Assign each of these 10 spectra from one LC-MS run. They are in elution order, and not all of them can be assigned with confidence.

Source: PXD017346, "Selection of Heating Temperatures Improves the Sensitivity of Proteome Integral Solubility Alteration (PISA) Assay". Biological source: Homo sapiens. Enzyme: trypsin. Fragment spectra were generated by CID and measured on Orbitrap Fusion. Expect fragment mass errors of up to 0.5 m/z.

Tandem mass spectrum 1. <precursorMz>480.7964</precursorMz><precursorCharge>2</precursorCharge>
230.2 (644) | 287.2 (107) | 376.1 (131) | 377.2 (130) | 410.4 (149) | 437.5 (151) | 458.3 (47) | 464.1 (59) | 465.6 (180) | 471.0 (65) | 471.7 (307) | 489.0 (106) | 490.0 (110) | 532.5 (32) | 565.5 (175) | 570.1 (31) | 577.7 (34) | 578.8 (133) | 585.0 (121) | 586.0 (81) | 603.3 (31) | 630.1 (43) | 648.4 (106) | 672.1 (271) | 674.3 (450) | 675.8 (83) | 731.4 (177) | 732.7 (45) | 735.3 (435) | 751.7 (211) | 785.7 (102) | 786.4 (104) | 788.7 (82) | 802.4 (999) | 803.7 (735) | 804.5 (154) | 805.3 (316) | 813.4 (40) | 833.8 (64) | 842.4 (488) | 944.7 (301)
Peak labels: no ion series assigned
First choice: unknown
Neutral mass: 959.578 Da

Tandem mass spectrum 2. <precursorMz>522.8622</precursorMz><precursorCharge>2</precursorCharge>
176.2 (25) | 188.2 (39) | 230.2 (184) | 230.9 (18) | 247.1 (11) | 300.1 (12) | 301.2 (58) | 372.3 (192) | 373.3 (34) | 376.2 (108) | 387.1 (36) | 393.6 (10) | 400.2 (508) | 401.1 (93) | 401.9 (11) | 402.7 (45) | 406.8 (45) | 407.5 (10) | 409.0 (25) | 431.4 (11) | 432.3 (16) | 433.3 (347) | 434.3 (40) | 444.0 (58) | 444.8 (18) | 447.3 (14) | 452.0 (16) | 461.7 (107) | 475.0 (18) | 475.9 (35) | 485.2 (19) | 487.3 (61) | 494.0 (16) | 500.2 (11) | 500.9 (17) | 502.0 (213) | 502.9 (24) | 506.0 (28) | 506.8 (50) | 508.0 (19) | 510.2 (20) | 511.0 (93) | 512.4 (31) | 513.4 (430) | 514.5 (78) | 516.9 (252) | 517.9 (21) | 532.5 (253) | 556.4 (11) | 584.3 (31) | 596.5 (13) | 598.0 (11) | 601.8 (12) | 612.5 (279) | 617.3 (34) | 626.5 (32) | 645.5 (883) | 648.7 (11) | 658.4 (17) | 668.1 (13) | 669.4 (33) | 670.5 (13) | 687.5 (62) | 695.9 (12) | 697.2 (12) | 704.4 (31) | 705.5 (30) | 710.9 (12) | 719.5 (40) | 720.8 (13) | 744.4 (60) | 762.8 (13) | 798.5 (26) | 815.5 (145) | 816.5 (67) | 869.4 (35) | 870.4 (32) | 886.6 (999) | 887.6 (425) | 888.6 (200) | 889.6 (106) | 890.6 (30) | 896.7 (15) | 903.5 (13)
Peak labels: no ion series assigned
First choice: no reliable match
Neutral mass: 1043.710 Da

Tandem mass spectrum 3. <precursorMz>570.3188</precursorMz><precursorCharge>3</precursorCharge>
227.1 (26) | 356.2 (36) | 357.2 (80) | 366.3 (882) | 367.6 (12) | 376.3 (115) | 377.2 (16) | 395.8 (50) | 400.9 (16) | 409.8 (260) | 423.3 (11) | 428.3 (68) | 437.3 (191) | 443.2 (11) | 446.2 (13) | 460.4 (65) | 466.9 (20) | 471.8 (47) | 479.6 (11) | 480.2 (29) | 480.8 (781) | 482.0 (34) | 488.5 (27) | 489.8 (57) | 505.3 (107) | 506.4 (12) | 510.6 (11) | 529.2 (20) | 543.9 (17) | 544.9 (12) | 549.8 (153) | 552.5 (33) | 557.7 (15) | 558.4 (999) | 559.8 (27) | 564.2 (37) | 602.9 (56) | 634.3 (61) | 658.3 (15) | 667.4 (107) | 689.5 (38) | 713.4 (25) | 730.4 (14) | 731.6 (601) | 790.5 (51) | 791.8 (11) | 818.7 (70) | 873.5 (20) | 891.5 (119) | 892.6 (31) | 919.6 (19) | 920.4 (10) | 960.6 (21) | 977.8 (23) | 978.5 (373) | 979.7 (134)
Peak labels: no ion series assigned
First choice: unidentified
Neutral mass: 1707.935 Da

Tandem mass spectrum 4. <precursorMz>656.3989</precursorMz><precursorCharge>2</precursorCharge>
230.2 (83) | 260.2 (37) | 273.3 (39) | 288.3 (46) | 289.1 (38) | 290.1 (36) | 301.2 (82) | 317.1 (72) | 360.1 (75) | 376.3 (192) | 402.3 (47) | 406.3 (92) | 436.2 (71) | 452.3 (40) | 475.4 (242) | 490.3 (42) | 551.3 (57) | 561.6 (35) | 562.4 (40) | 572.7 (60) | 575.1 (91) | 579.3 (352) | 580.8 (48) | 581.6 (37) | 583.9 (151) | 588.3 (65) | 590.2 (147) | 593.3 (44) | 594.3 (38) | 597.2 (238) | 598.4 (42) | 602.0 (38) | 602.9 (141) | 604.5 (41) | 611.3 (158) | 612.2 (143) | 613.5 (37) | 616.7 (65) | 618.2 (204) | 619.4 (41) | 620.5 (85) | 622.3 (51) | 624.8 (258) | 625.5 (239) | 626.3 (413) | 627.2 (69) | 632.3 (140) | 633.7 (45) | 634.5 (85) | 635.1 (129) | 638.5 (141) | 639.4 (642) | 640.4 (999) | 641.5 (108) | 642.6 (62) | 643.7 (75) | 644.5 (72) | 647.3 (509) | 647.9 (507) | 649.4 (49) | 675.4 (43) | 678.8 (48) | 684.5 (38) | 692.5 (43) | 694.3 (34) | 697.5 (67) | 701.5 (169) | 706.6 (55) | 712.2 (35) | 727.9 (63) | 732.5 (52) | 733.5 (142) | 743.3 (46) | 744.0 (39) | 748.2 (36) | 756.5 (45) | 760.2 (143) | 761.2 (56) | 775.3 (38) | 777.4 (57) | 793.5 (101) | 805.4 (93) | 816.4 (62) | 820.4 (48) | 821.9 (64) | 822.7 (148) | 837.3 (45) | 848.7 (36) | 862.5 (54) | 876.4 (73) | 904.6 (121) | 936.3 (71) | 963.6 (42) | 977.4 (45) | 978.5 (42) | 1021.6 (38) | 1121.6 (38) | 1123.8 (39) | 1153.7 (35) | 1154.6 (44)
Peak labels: no ion series assigned
First choice: no confident match
Neutral mass: 1310.783 Da

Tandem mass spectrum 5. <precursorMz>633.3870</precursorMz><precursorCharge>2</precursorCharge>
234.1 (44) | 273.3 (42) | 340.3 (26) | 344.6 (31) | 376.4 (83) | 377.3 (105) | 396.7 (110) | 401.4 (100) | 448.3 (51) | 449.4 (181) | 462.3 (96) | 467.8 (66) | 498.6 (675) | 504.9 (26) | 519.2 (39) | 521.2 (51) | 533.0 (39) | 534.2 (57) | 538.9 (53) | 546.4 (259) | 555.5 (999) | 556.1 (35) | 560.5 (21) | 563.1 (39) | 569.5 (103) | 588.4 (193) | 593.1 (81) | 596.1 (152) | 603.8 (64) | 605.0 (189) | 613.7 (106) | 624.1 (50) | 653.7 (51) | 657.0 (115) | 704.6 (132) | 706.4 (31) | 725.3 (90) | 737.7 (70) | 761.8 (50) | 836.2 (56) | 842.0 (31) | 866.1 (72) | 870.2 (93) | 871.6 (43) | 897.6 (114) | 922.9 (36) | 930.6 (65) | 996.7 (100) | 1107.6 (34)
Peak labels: no ion series assigned
First choice: none found
Neutral mass: 1264.759 Da

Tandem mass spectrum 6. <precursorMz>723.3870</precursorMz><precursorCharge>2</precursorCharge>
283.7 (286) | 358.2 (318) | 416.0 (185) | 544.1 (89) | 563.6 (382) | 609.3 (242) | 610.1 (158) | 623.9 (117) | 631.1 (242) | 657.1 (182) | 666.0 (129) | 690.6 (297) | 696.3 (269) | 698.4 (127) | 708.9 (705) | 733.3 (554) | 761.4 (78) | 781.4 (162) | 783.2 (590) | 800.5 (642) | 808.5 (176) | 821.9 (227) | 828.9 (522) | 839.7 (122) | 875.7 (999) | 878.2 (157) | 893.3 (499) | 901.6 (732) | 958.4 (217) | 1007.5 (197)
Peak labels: no ion series assigned
First choice: no reliable match
Neutral mass: 1444.759 Da

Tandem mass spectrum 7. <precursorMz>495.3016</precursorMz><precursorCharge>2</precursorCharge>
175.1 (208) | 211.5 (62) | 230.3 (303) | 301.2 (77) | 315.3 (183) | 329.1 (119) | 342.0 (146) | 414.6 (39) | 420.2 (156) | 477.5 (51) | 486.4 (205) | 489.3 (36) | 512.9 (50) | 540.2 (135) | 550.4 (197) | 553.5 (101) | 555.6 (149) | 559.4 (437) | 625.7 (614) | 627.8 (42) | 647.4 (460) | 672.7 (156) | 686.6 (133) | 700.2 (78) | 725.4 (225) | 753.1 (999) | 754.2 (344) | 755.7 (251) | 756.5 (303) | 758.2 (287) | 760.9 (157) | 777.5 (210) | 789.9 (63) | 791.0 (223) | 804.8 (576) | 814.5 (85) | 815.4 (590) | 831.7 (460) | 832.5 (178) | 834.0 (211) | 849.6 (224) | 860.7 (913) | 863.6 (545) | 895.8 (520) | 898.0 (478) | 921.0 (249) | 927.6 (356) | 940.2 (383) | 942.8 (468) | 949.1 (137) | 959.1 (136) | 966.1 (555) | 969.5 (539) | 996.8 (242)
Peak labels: no ion series assigned
First choice: unidentified
Neutral mass: 988.589 Da

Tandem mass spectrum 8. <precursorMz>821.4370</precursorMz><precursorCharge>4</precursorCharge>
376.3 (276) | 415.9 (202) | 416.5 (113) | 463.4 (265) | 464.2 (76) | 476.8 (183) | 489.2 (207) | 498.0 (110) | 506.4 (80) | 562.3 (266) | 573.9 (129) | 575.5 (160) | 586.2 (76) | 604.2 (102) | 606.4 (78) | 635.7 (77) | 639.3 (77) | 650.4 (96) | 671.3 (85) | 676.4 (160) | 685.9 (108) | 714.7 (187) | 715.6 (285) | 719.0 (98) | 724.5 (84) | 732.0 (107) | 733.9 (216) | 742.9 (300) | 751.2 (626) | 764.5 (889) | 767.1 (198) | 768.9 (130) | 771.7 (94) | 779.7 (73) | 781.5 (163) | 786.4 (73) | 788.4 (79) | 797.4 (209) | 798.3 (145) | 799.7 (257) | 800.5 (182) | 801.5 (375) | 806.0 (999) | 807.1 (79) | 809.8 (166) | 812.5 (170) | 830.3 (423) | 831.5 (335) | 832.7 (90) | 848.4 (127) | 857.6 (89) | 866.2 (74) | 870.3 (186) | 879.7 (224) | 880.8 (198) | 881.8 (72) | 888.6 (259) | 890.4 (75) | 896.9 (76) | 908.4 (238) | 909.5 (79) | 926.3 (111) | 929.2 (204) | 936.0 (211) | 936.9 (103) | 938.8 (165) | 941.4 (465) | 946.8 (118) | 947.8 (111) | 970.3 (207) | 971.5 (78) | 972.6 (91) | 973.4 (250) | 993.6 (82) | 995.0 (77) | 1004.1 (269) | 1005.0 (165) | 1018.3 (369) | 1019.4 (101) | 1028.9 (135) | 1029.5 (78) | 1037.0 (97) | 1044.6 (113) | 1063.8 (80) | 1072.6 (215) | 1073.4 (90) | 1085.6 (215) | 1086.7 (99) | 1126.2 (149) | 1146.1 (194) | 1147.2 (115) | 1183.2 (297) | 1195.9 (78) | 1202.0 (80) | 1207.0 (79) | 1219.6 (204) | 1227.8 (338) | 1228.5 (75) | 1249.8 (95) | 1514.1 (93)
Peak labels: 376.3 is y1, 463.4 is y2, 562.3 is y3, 676.4 is y4, 830.3 is y6, 415.9 is y6²⁺, 993.6 is y7, 639.3 is y9²⁺, 685.9 is y16³⁺, 1228.5 is b8, 890.4 is b13²⁺, 1146.1 is b17²⁺, 764.5 is b17³⁺, 797.4 is b5-H2O, 464.2 is y2 M+1
First choice: (tmt)-ELIETLWNLGDHELLHM(ox)YPGNVSK(tmt)
ID confidence: 98%
Modifications: a TMT 6/10/11-plex tag on the N-terminus, oxidation on M17 and a TMT 6/10/11-plex tag on K24
Formula: C143[13C]8H234N34[15N]2O43S
Backbone bonds with an ion: 9 of 23
Neutral mass: 3281.719 Da

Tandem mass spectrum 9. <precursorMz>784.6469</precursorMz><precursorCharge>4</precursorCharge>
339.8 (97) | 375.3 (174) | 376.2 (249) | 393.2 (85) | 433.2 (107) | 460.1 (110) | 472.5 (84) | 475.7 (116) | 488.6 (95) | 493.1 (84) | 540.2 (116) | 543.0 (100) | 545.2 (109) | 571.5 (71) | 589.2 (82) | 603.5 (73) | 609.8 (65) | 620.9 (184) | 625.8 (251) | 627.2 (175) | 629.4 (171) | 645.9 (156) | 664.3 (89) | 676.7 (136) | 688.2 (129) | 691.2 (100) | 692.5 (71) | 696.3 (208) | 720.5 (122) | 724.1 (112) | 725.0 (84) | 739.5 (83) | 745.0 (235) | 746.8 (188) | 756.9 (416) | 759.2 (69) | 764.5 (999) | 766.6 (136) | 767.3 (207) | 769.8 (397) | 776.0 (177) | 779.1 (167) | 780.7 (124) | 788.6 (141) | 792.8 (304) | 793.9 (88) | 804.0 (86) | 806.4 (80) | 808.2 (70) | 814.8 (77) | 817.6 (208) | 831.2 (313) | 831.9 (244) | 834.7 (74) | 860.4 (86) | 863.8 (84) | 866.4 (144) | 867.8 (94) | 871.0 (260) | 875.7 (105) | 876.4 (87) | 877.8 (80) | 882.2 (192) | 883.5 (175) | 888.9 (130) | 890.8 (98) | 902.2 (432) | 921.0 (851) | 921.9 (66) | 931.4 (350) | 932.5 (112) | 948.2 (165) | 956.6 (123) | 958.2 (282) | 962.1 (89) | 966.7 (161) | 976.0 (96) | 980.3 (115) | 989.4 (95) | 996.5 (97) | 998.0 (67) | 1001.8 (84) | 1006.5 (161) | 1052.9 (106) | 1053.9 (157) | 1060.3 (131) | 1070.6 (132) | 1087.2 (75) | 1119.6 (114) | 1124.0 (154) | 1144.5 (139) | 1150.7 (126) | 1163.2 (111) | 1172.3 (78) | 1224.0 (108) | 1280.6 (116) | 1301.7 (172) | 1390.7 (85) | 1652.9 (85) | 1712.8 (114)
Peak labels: no ion series assigned
First choice: unknown
Neutral mass: 3134.558 Da

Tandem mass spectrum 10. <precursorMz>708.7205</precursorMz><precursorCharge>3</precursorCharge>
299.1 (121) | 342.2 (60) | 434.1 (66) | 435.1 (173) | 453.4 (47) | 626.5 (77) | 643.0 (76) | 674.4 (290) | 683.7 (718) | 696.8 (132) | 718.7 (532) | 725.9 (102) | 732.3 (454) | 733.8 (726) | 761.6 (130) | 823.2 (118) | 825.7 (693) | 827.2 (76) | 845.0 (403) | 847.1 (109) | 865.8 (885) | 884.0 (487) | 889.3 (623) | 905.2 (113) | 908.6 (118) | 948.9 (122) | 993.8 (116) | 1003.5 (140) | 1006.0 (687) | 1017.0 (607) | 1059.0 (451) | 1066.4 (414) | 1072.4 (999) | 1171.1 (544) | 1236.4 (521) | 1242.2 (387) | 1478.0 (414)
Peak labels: no ion series assigned
First choice: unassigned
Neutral mass: 2123.140 Da